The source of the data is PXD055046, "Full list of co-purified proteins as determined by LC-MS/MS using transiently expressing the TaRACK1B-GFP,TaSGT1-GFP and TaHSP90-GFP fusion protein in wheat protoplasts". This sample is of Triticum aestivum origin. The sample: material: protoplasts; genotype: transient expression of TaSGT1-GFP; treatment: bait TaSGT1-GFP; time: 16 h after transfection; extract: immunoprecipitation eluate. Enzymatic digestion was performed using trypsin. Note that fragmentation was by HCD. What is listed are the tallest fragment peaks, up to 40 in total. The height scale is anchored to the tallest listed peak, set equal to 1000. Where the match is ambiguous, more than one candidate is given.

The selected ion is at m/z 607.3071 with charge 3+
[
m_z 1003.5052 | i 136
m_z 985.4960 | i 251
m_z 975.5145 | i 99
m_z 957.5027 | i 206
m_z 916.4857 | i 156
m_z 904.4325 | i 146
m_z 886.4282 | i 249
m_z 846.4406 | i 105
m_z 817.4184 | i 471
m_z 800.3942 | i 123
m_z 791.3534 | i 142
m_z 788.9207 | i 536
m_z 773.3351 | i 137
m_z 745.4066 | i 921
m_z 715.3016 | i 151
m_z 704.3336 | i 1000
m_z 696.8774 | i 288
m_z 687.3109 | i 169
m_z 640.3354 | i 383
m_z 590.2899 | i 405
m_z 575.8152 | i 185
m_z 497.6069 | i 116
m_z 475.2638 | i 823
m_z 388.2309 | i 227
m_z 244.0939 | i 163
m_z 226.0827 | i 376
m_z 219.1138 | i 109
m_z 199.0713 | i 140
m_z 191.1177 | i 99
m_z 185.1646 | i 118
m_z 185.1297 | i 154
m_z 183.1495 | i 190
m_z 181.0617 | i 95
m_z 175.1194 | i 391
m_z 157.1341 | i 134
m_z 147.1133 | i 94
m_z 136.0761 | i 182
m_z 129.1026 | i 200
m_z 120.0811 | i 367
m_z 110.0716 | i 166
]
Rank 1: ENSPLEVIVINDSGGVR, carrying a sodium ion in place of a proton (+21.982 Da) at an undetermined site, fairly high
What each peak is: 175.1194 -> y_1, 226.0827 -> b_2-H2O, 244.0939 -> b_2, 388.2309 -> y_4, 475.2638 -> y_5, 590.2899 -> y_6, 640.3354 -> y_12^2, 687.3109 -> y_7-NH3, 696.8774 -> y_13^2, 704.3336 -> y_7, 745.4066 -> y_14^2, 788.9207 -> y_15^2, 791.3534 -> b_7, 800.3942 -> y_8-NH3, 817.4184 -> y_8, 886.4282 -> b_8-H2O, 904.4325 -> b_8, 916.4857 -> y_9, 975.5145 -> a_9, 985.4960 -> b_9-H2O, 1003.5052 -> b_9